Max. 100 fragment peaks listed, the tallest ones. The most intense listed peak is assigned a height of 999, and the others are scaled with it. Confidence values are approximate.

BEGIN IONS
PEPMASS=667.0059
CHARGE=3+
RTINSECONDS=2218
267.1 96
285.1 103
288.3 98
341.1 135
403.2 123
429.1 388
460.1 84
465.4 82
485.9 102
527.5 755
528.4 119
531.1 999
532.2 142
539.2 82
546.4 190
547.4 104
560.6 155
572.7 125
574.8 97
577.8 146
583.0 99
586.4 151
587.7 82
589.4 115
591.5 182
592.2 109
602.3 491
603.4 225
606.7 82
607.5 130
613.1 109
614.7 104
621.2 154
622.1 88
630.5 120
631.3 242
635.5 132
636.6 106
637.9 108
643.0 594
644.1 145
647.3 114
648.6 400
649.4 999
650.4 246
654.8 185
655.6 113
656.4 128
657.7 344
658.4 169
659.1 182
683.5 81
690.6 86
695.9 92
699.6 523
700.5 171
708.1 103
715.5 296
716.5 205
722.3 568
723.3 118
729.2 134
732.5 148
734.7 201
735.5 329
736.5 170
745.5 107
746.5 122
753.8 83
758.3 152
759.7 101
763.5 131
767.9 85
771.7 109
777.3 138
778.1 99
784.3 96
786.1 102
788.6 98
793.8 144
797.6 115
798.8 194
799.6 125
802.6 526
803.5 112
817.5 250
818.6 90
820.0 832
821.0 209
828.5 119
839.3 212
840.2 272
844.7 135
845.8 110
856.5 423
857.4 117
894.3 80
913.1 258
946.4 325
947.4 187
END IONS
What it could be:
1. GGHFAAFEEPQLLAQDIR, probability 0.99
Modifications: none
Chemical formula: C90H135N25O27
Monoisotopic mass: 1997.9959 Da
Backbone bonds with an ion: 10 of 17
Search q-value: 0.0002
Protein match: Epoxide hydrolase 1 (EPHX1, A0A9L0TSG4)
Protein positions: 532-549
Observed mass: 1997.996 Da
Order not shown by the fragments: G1-F7, P10-Q11
Matched peaks:
y2	288.3
y3	403.2
y9^2	527.5
y4	531.1
y4 M+1	532.2
b11^2	586.4
y5	602.3
y5 M+1	603.4
b12^2	643.0
y11^2	656.4
b13^2	699.6
y6	715.5
b8	817.5
b8 M+1	818.6
y7	828.5
b16^2	856.5
b17^2	913.1
b9	946.4
b9 M+1	947.4

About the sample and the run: The sample was taken from Equus caballus. The digestion used trypsin. Instrument | Orbitrap Fusion. Fragment tolerance: 0.5 m/z.